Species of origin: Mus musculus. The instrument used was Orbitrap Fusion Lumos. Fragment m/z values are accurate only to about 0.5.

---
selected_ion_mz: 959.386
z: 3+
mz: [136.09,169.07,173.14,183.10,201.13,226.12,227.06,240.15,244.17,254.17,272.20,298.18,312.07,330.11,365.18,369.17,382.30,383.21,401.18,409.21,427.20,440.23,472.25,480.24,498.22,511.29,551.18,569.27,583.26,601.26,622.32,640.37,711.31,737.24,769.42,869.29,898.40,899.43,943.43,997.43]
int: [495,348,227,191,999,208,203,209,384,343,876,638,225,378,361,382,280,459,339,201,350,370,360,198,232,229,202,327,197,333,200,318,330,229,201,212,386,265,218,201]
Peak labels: none
Interpretation: unknown
Observed mass: 2875.136 Da